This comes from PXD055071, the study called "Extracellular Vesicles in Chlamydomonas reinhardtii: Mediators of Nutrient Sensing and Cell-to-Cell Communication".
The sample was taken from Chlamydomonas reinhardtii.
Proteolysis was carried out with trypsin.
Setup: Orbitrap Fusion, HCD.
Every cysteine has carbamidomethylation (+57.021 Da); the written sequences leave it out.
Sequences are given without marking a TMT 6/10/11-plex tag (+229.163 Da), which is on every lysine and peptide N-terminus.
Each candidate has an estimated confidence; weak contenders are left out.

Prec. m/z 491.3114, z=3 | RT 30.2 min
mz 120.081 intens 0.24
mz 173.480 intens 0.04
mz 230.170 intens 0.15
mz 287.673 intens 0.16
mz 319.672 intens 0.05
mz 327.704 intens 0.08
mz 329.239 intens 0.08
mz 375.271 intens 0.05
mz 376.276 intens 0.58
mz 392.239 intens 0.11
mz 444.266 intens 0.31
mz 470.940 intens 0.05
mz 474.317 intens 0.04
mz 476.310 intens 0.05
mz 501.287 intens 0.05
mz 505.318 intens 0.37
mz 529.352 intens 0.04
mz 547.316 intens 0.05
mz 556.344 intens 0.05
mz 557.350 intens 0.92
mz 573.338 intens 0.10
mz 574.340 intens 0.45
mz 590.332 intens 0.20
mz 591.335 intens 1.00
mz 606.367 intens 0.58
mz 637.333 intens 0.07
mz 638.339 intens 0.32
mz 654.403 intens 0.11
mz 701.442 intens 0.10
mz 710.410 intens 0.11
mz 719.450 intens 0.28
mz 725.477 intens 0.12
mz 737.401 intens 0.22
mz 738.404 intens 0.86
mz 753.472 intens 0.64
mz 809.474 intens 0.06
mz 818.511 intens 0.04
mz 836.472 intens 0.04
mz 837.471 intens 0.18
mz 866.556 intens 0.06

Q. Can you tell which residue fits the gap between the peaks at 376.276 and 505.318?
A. gap=129.042; residue=glutamate (E); residue mass=129.043

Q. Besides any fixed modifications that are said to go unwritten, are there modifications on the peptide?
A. No, none.

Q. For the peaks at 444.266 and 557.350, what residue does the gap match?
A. The gap is 113.084, which matches leucine or isoleucine (L/I), residue mass 113.084.

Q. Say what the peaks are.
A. 230.170 tag ion, 329.239 b1, 376.276 y1, 444.266 b2, 505.318 y2, 529.352 a3, 557.350 b3, 606.367 y3, 654.403 b4, 701.442 y4-H2O, 719.450 y4, 725.477 a5, 753.472 b5, 818.511 y5, 866.556 b6

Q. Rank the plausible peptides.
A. VDIPVLTEK - confident